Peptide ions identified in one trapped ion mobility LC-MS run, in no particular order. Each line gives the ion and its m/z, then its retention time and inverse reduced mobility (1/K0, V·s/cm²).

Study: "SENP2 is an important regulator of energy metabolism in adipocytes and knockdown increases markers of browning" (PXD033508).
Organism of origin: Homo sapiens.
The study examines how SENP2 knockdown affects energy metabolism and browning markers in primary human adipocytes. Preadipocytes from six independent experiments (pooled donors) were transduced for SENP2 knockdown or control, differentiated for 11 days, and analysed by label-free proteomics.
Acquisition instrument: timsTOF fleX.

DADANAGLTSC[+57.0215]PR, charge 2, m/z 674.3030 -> 1/K0 0.910, RT 6.6 min
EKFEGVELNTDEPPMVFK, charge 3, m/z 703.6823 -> 1/K0 0.898, RT 47.5 min
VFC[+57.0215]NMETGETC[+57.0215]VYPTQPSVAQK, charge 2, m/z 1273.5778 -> 1/K0 1.246, RT 31.0 min
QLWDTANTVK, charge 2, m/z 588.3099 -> 1/K0 0.881, RT 24.4 min
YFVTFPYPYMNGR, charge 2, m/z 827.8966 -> 1/K0 1.053, RT 60.6 min
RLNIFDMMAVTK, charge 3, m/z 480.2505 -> 1/K0 0.760, RT 57.2 min
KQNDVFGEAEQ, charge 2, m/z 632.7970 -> 1/K0 0.894, RT 11.7 min
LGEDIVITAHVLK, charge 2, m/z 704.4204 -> 1/K0 1.050, RT 37.5 min
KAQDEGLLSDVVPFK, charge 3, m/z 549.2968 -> 1/K0 0.820, RT 48.9 min
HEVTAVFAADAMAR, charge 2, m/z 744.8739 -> 1/K0 1.016, RT 28.7 min
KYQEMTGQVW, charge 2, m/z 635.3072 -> 1/K0 0.916, RT 29.6 min
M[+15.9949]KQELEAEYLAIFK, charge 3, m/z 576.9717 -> 1/K0 0.842, RT 54.0 min
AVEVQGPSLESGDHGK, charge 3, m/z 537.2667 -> 1/K0 0.787, RT 8.7 min
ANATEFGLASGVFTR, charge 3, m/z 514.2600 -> 1/K0 0.825, RT 48.6 min
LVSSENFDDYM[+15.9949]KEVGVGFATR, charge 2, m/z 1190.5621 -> 1/K0 1.246, RT 42.2 min
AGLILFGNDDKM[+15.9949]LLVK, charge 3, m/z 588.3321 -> 1/K0 0.834, RT 51.3 min
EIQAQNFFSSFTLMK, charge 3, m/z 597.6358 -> 1/K0 0.836, RT 77.1 min
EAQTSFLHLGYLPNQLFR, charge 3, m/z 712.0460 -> 1/K0 0.859, RT 67.0 min
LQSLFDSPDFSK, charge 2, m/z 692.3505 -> 1/K0 0.965, RT 44.3 min
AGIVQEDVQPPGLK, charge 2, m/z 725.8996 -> 1/K0 0.975, RT 27.6 min
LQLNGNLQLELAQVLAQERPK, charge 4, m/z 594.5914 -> 1/K0 0.821, RT 71.6 min
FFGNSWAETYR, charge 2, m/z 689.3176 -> 1/K0 0.968, RT 42.5 min
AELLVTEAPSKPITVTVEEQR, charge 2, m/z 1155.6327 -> 1/K0 1.280, RT 37.2 min
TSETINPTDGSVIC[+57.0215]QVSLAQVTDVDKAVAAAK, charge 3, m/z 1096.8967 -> 1/K0 1.105, RT 62.3 min
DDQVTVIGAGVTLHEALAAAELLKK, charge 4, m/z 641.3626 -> 1/K0 0.897, RT 78.2 min
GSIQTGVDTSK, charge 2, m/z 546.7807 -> 1/K0 0.837, RT 5.4 min
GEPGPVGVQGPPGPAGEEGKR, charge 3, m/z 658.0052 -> 1/K0 0.814, RT 10.6 min
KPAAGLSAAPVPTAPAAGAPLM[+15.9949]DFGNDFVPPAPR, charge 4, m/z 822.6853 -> 1/K0 1.069, RT 53.8 min
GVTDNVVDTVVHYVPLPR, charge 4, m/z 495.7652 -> 1/K0 0.802, RT 68.4 min
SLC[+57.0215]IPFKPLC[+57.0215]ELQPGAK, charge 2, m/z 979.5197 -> 1/K0 1.154, RT 52.2 min
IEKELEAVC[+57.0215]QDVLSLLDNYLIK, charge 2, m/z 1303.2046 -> 1/K0 1.354, RT 80.9 min
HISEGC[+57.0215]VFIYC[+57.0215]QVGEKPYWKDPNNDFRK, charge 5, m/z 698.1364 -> 1/K0 0.897, RT 36.9 min
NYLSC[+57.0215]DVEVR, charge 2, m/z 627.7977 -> 1/K0 0.934, RT 22.9 min
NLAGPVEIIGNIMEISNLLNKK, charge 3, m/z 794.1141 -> 1/K0 0.983, RT 80.8 min
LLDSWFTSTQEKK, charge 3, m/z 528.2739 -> 1/K0 0.800, RT 40.0 min
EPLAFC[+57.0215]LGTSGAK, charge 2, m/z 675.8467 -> 1/K0 0.953, RT 37.7 min
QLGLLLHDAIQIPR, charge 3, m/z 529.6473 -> 1/K0 0.782, RT 53.5 min
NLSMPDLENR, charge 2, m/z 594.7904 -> 1/K0 0.877, RT 31.0 min
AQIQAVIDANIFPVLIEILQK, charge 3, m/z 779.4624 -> 1/K0 1.024, RT 81.2 min
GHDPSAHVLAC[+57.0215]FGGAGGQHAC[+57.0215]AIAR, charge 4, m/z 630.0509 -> 1/K0 0.924, RT 22.9 min
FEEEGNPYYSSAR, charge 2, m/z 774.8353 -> 1/K0 0.981, RT 16.9 min
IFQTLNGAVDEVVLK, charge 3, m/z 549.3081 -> 1/K0 0.817, RT 53.8 min
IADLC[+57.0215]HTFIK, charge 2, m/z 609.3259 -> 1/K0 0.914, RT 28.0 min
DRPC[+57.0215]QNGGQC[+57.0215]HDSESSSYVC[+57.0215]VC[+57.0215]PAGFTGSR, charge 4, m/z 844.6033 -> 1/K0 0.867, RT 23.8 min
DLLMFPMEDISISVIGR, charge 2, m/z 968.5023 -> 1/K0 1.146, RT 80.4 min
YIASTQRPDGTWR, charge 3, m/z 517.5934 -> 1/K0 0.778, RT 11.4 min
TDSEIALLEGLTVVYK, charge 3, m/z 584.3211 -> 1/K0 0.880, RT 77.8 min
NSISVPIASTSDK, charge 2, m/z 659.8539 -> 1/K0 0.930, RT 19.7 min
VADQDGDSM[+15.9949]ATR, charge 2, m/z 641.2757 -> 1/K0 0.857, RT 4.0 min
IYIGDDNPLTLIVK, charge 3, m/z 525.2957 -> 1/K0 0.794, RT 70.3 min